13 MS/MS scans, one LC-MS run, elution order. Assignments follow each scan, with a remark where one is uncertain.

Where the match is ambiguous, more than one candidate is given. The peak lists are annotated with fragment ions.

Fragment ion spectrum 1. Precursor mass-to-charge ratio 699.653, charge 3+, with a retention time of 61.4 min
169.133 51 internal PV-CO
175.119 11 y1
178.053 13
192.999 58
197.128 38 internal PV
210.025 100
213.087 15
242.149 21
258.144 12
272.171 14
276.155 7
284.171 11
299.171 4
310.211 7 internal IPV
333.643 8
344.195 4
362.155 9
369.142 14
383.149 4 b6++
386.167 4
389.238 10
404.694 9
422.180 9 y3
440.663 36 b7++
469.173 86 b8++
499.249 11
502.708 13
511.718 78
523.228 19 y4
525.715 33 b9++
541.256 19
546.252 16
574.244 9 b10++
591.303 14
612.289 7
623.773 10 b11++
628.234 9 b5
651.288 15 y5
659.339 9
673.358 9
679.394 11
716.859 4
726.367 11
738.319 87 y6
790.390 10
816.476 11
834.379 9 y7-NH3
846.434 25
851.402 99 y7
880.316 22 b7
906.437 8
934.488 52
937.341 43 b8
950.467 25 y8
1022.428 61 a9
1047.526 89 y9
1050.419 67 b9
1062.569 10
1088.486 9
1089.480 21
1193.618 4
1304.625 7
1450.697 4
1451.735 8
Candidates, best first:
1. C(pyrocam)APC(cam)RHDGIPVLSQTSC(cam)R (likely, 70%)

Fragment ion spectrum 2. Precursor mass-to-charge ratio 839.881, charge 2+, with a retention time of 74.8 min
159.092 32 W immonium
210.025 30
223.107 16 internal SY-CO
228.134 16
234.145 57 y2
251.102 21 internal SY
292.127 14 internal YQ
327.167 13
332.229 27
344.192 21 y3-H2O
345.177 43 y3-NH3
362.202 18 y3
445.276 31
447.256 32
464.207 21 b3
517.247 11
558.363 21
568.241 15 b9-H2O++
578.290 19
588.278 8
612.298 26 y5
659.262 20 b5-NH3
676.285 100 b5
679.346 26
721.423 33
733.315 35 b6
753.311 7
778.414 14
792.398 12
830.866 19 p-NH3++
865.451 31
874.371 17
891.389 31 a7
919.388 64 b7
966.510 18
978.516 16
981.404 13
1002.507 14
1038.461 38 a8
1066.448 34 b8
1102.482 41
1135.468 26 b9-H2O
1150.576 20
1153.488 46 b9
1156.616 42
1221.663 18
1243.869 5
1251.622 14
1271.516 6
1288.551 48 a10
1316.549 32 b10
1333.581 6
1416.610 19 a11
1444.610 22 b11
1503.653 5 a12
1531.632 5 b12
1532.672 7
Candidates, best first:
1. RFC(cam)PDGWFSYQSK as its M+1 isotope (confident, 99%)
Explained intensity: 59%

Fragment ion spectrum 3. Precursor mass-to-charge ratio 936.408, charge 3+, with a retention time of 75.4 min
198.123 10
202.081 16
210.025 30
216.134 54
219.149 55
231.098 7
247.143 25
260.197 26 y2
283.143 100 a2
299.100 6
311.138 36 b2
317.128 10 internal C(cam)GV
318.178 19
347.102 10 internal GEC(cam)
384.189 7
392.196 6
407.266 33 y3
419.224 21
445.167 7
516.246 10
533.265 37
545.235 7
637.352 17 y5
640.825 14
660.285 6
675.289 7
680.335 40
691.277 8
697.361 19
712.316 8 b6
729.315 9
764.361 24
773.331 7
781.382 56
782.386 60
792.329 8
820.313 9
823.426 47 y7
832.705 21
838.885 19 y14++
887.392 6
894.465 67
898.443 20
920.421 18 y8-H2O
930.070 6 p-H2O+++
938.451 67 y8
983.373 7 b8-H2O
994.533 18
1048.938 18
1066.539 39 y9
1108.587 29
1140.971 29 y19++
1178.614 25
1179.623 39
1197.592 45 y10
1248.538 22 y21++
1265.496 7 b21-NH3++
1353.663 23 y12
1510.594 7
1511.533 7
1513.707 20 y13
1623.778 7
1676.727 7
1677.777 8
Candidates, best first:
1. FYSKGEC(cam)EEYC(cam)GVMKDGETEFLK as its M+1 isotope (confident, 99%)
Explained intensity: 41%

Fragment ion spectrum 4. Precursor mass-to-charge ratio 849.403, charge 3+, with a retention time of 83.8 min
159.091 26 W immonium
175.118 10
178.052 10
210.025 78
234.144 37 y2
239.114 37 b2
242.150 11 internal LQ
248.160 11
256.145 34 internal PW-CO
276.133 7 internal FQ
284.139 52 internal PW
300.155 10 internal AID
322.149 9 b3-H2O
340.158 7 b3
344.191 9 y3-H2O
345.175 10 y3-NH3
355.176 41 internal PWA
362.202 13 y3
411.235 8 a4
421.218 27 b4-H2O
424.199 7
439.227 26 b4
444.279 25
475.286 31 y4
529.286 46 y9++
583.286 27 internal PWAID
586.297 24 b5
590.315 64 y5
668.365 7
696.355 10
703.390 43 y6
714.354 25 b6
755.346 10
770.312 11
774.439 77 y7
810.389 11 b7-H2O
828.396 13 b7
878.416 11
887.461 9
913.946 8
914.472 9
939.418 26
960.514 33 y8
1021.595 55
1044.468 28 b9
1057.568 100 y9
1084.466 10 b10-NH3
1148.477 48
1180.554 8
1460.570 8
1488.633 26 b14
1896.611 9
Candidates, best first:
1. HTTVFQNTDGNSGEPWAIDLQSK as its M+1 isotope (confident, 98%)
Explained intensity: 71%

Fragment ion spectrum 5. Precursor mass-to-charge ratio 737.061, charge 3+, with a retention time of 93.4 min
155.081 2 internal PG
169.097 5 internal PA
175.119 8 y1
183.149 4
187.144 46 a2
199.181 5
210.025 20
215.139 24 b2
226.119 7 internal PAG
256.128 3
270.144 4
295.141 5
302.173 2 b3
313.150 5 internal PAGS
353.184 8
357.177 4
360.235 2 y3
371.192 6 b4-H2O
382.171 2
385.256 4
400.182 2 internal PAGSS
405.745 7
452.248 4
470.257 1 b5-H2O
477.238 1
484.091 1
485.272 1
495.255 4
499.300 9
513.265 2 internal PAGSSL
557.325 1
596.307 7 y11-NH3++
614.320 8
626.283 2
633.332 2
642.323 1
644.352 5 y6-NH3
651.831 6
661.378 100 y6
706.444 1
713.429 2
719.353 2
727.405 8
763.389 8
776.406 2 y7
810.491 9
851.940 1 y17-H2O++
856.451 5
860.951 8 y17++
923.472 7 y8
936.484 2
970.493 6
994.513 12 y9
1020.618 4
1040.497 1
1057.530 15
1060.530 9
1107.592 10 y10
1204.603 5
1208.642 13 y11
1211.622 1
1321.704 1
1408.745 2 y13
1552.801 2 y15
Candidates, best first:
1. TISSVPAGSSLTLAFDPGFKGR as its M+1 isotope (confident, 99%)
Explained intensity: 60%

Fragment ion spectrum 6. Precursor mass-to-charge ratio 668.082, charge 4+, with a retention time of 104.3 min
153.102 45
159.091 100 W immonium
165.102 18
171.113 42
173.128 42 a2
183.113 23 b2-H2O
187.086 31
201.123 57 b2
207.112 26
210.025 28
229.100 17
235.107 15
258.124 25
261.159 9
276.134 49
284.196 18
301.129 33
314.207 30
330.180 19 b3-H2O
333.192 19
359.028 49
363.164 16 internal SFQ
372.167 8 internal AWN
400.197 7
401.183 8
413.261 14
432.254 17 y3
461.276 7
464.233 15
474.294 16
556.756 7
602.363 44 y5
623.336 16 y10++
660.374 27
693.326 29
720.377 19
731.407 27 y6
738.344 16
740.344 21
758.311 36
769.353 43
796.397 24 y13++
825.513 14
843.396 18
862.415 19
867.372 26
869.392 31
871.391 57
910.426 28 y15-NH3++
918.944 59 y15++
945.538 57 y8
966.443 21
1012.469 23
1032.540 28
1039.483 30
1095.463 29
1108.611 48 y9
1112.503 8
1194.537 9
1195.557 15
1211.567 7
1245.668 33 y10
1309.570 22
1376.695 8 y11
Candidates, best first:
1. LSFQVAWNMNTMHYTIEGLKER as its M+1 isotope (probable, 90%)
Explained intensity: 37%

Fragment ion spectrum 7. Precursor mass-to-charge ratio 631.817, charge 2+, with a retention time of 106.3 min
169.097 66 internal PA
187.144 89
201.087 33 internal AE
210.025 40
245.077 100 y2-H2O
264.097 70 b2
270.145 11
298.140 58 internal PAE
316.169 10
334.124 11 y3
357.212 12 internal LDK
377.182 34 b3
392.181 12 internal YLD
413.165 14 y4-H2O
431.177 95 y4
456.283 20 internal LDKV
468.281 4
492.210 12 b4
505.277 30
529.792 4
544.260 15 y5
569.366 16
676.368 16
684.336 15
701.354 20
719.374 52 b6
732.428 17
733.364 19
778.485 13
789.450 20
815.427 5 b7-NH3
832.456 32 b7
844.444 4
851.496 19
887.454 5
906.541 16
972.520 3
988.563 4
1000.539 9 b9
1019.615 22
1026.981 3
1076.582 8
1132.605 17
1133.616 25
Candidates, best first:
1. (carb)-GYLDKVLPAED (probable, 90%)
Explained intensity: 59%

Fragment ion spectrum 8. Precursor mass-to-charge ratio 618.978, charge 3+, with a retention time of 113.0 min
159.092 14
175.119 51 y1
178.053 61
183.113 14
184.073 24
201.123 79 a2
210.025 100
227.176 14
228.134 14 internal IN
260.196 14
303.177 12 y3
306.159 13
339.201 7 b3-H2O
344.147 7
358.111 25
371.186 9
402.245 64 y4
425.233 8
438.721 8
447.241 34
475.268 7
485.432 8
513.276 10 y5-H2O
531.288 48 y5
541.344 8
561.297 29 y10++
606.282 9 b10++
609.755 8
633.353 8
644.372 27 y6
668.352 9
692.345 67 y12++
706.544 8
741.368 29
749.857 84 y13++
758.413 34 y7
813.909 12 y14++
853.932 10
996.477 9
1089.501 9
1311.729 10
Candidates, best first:
1. DLKDFDLDINLEVAGR, carrying a sodium ion in place of a proton (+21.982 Da) at an undetermined site (probable, 90%)

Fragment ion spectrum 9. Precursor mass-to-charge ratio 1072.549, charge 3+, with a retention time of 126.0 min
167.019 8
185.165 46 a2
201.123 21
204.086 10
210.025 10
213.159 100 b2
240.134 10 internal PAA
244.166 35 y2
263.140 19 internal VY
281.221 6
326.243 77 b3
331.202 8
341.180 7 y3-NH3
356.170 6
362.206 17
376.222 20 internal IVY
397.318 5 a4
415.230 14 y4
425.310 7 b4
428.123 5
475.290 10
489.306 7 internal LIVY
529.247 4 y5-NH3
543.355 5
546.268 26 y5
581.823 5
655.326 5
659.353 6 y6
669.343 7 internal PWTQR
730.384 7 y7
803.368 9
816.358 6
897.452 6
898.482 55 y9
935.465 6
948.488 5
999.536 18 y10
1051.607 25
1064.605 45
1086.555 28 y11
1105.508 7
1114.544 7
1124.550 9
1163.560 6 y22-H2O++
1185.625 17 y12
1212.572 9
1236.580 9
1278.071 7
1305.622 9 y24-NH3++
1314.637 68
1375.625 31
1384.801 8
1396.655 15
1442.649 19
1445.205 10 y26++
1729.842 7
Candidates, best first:
1. VLIVYPWTQRYFGSFGDVSTPAAIMGNPK as its M+1 isotope (possible, 50%)
2. VLIVYPWTQ(deam)RYFGSFGDVSTPAAIMGNPK (possible, 40%)
The 1 Da shift has two readings: isotope or deamidation.

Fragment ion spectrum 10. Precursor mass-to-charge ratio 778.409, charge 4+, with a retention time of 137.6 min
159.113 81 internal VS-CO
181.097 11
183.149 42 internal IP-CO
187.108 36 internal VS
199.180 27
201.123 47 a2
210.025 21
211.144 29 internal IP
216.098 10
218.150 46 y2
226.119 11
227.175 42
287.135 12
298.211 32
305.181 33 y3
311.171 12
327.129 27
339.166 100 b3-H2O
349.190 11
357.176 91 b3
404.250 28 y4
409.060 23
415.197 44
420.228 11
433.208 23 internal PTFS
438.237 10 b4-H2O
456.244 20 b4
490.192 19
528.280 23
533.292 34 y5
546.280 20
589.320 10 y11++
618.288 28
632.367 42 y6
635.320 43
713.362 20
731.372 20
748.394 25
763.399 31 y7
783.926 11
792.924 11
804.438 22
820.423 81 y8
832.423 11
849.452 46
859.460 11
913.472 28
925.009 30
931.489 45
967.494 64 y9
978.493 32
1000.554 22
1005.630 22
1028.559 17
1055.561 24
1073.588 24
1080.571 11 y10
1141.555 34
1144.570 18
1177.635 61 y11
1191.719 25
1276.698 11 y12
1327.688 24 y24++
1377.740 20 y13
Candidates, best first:
1. EVQVPTFSIPN(deam)DYKLTVPLFGMVEVSAK as its M+1 isotope (probable, 85%)
Explained intensity: 51%

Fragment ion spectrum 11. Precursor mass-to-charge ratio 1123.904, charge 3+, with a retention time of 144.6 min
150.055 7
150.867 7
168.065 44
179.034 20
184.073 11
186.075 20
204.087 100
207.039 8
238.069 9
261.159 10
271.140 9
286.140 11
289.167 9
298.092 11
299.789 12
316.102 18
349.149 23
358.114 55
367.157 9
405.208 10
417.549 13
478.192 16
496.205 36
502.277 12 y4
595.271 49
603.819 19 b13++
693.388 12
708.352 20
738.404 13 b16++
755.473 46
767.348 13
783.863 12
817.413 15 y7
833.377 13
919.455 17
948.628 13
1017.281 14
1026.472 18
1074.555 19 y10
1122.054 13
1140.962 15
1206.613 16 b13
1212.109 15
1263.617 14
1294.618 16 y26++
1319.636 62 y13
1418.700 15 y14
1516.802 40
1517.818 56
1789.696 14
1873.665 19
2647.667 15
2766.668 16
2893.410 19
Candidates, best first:
1. KHGGVIMGAIGNAVGLMDDLVGGMSGLSDLHAFK as its M+2 isotope (possible, 60%)

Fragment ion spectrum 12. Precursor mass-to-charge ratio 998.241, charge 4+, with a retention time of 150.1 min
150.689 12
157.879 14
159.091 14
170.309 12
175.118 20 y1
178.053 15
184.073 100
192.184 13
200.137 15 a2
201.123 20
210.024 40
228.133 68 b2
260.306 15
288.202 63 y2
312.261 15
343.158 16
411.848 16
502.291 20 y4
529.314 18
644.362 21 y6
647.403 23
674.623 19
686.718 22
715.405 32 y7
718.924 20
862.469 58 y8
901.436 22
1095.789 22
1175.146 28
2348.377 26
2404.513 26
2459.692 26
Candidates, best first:
1. NITPEEEVPEAETMLKDDTIAAAAAADTEVFAAAVDIR as its M+2 isotope (possible, 60%)

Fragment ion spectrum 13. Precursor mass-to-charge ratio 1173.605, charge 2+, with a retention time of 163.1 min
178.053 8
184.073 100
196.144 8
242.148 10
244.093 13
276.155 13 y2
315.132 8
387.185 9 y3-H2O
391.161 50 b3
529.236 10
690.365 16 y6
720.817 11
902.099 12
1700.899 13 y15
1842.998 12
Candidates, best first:
1. FDQIAALENELDALIATIEEK (probable, 90%)
Explained intensity: 34%

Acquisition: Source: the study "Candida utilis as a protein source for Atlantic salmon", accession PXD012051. Organism: Salmo salar. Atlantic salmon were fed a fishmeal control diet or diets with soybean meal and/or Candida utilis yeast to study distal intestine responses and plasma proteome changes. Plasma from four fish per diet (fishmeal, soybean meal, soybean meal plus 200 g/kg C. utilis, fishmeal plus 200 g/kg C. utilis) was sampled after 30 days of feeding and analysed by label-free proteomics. Sample details: material: blood plasma. Digestion enzyme: trypsin. The instrument in this experiment was Q Exactive.